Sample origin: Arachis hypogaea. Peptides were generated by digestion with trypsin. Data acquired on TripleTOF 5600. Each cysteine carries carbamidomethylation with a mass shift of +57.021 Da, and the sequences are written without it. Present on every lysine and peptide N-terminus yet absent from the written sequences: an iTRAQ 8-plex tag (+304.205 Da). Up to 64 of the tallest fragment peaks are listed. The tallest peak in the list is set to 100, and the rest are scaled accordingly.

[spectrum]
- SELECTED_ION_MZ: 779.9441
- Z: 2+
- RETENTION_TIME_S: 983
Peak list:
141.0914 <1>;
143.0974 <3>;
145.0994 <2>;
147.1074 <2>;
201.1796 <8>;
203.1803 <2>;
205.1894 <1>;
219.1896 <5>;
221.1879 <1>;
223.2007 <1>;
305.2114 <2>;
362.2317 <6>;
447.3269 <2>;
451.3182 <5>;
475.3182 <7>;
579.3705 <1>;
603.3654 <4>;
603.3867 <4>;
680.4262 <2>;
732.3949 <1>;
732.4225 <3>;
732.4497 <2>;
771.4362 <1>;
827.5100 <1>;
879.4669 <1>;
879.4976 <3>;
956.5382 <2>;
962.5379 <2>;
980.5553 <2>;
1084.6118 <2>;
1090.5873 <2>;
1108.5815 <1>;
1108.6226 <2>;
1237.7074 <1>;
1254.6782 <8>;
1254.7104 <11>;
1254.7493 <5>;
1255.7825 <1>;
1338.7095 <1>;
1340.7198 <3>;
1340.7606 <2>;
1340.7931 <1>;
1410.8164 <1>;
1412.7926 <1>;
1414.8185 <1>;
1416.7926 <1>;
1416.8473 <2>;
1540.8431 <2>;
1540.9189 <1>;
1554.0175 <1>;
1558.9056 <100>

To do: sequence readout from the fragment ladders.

Precursor m/z = 779.9441, charge = 2+, neutral mass = 1557.874 Da.

y ions: C-terminus first, starting mass water plus a proton (19.018):
y1 451.3182: +432.3004 = K(+304.21)
y2 579.3705: +128.0523 = Q
y3 680.4262: +101.0557 = T
y5 956.5382: +276.1120 = tentatively E + F, order unknown
y6 1084.6118: +128.0736 = Q
MH+ minus the last y ion: 474.27 = unidentified residues

b series from the N-terminal end, starting value H+ (1.007):
b1 362.2317: +361.2244 = G with the terminal +304.21
b2 475.3182: +113.0865 = L/I
b3 603.3867: +128.0685 = Q
b4 732.4225: +129.0358 = E
b5 879.4976: +147.0751 = F
Beyond the last b ion, up to the whole peptide (MH+, less water): 661.37 = unidentified residues

Assigned peptide GLQEFTQK, theoretical mass 1557.898 Da. The ladders do not distinguish L from I.

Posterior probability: 0.99
Labelled peaks: cleaved tag = 305.2114, b1 = 362.2317, a2 = 447.3269, y1 = 451.3182, b2 = 475.3182, y2 = 579.3705, b3 = 603.3867, y3 = 680.4262, b4 = 732.4225, p-17^2 = 771.4362, b5 = 879.4976, y5 = 956.5382, b6-18 = 962.5379, y6 = 1084.6118, b7-18 = 1090.5873, b7 = 1108.5815, p = 1558.9056